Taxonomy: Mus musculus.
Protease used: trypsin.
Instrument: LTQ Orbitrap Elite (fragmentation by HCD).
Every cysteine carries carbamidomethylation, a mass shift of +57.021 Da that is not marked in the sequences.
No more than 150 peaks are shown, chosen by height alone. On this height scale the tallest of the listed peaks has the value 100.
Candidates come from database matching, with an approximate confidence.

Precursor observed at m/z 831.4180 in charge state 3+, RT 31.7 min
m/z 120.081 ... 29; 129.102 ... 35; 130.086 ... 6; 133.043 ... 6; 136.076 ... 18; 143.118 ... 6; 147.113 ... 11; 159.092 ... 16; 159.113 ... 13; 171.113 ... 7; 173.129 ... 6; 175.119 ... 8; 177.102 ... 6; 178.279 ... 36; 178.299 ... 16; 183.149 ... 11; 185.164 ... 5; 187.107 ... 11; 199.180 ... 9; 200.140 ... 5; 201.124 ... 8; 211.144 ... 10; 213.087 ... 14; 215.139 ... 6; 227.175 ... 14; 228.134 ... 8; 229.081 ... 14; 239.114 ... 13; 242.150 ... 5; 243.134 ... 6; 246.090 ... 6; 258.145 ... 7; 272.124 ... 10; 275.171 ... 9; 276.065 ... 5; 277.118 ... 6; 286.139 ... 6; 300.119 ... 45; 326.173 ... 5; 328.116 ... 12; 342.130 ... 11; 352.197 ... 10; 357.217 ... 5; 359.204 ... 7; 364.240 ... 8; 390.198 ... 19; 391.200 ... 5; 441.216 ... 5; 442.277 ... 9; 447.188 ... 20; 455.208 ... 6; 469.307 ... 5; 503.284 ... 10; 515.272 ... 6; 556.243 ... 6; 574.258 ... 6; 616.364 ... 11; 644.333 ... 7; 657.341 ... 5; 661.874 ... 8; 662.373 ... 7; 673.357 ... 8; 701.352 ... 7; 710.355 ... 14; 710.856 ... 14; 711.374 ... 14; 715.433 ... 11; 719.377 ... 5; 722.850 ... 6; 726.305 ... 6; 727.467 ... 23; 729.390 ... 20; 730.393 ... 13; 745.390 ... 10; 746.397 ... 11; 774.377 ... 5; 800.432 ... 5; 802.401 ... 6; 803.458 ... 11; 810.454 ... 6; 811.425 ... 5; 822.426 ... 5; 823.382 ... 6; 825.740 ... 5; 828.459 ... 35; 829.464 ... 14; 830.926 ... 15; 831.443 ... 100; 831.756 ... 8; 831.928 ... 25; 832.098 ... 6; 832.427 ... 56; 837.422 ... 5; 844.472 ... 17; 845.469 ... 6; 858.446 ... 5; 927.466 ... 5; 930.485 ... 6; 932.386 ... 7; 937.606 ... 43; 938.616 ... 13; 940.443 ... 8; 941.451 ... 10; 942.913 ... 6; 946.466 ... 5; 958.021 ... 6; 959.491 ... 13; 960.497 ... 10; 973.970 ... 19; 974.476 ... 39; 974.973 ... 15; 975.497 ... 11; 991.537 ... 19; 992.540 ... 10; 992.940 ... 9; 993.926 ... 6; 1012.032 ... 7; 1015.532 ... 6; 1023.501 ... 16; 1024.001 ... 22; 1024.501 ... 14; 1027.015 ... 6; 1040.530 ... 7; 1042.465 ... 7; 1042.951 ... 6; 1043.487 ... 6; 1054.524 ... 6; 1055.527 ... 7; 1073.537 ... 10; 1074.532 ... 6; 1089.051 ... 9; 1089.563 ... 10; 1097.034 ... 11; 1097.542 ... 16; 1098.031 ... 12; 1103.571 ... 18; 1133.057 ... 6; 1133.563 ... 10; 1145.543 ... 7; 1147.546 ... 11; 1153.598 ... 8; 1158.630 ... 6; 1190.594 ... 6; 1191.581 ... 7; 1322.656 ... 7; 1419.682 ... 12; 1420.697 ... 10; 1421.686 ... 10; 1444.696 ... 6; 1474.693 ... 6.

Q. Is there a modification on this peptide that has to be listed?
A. No, none.

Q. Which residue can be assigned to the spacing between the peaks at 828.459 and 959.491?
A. Spacing 131.032 -> methionine (M), residue mass 131.040.

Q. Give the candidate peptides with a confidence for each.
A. THLYTLVMNPDDTFEVLIDQK (99%)

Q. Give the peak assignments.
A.
imm. F	120.081
y1-H2O	129.102
y1-NH3	130.086
imm. Y	136.076
y1	147.113
b2	239.114
y2-NH3	258.145
y2	275.171
int(PDD)	328.116
b3	352.197
y3	390.198
y3 isotope	391.200
y4	503.284
y5	616.364
y12-H2O 2+	701.352
y12 2+	710.355
y12 2+ isotope	710.856
b6-H2O	711.374
y6	715.433
b6	729.390
b6 isotope	730.393
b7-H2O	810.454
precursor-NH3 3+	825.740
b7	828.459
b7 isotope	829.464
y7	844.472
y7 isotope	845.469
b8	959.491
b8 isotope	960.497
y8	991.537
y8 isotope	992.540
b9-H2O	1055.527
b9	1073.537
b9 isotope	1074.532
y10-NH3	1190.594
y11	1322.656
y12	1419.682
y12 isotope	1420.697